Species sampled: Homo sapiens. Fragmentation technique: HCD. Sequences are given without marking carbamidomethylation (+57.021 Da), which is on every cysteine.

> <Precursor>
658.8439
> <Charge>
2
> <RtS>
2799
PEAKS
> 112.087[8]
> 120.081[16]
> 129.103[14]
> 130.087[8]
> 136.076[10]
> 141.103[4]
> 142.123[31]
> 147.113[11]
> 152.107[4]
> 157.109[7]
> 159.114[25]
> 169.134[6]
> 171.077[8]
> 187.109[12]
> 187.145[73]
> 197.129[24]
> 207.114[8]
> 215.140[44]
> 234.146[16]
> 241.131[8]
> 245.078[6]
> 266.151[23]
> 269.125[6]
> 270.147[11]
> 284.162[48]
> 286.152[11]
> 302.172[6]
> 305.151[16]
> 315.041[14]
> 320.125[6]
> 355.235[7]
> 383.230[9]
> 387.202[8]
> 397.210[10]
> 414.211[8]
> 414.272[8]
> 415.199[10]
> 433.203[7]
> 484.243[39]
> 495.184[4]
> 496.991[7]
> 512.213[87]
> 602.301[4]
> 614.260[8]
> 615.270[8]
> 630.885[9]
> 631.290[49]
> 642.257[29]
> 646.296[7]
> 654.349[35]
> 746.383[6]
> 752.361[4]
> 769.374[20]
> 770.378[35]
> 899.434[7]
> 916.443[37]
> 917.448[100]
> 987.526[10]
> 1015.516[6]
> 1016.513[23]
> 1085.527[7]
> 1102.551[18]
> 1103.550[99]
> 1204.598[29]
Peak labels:
- 147.11: y1 +K
- 234.15: y2 +S
- 397.21: y3 +Y
- 484.24: y4 +S
- 654.35: y6 +GI
- 769.37: y7 +D
- 916.44: y8 +F
- 1015.52: y9 +V
- 1102.55: y10 +S
- 602.30: y11(2+) +T
- 215.14: b2 +IT
- 302.17: b3 +S
- 129.10: y1-18
- 130.09: y1-17
- 1085.53: y10-17
- 197.13: b2-18
- 284.16: b3-18
- 383.23: b4-18
- 187.15: a2
- 320.13: int(FDG)
- 120.08: imm F
- 136.08: imm Y
Assignment: ITSVFDGISYSK (99%)
Modified residues: none
Calculated mass: 1315.6660 Da
Intensity explained: 37%
Bond coverage: 10 of 11
From protein: Glutamyl aminopeptidase (ENPEP, Q07075)
Residues: 470-481
Measured neutral mass: 1315.673 Da
Order not shown by the fragments: G7-I8